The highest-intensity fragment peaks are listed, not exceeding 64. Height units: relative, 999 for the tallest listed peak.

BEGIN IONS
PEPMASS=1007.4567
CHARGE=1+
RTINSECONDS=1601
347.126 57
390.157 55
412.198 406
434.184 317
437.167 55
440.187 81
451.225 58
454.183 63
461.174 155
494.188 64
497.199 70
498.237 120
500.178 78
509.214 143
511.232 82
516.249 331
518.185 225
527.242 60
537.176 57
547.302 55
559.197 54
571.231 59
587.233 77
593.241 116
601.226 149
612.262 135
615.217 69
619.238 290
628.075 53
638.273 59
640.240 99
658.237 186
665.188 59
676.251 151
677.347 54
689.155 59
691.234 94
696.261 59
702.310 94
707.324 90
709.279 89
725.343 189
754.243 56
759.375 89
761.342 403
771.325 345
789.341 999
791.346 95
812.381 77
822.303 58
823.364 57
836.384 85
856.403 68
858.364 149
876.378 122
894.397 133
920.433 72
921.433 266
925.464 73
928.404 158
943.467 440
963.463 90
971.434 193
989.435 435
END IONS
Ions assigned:
- 547.302: y6
- 823.364: y8 +M(+15.99)E
- 920.433: y9 +P
- 461.174: b4
- 518.185: b5 +G
- 619.238: b6 +T
- 676.251: b7 +G
- 789.341: b8 +I
- 876.378: b9 +S
- 759.375: y8-CH4SO
- 454.183: b5-CH4SO
- 500.178: b5-H2O
- 601.226: b6-H2O
- 612.262: b7-CH4SO
- 658.237: b7-H2O
- 725.343: b8-CH4SO
- 771.325: b8-H2O
- 812.381: b9-CH4SO
- 858.364: b9-H2O
- 761.342: a8
- 943.467: prec-CH4SO
- 989.435: prec-H2O
Best hit: SPM(+15.99)EGTGISL (confidence 99%)
Formula: C41H70N10O17S
Monoisotopic mass: 1006.4641 Da
Mass error: -14.6 ppm
Intensity explained: 52%
Cleavages seen: 8 of 9
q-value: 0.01
Species: Homo sapiens
Observed mass: 1006.449 Da

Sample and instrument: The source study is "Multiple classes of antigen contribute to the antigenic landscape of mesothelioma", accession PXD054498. Species: Homo sapiens. Recorded for this sample: material: pleural effusion cells; clinical group: epithelioid malignant pleural mesothelioma; extract: HLA class I peptides (W6/32 immunoprecipitation). Sample preparation did not include digestion with a protease. The experiment used Bruker Daltonics timsTOF series as its mass spectrometer.